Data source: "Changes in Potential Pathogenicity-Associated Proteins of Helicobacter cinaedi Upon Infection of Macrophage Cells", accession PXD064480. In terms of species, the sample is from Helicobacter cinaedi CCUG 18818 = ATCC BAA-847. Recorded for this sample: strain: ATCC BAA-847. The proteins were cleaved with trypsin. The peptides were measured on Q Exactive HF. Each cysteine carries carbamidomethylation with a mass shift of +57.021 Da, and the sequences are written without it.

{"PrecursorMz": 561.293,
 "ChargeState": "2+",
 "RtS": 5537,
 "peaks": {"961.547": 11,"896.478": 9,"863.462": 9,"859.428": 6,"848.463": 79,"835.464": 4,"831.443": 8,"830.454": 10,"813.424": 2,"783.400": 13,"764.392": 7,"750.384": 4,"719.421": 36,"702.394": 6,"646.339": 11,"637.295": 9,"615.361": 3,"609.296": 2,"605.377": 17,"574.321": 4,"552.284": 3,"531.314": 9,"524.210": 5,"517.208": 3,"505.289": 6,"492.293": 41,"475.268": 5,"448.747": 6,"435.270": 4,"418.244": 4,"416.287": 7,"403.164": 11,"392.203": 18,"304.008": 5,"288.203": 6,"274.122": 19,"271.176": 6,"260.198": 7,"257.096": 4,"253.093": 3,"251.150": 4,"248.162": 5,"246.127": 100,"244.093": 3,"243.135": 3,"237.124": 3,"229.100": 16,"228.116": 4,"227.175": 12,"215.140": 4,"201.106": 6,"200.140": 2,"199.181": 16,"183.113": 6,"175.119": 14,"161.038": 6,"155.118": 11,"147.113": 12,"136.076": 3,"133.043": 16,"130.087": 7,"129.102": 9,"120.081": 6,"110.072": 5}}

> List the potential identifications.
1. CLENIGFLR - 0.99

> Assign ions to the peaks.
imm(F) (120.081); a1 (133.043); y1 (175.119); internal-LE-28 (215.140); internal-LE (243.135); internal-EN (244.093); a2 (246.127); y2-17 (271.176); b2 (274.122); y2 (288.203); b3 (403.164); y3-17 (418.244); y3 (435.270); y4-17 (475.268); y4 (492.293); b4 (517.208); p-18^2 (552.284); y5 (605.377); y6-17 (702.394); y6 (719.421); y7-18 (830.454); y7-17 (831.443); y7 (848.463); y8 (961.547)

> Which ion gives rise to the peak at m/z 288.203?
For m/z 288.203, the assignment is y2: the last 2 residues (LR), charge 1+.

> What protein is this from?
Saccharopine dehydrogenase (LYS1, A0AAI8QG28), residues 364 to 372.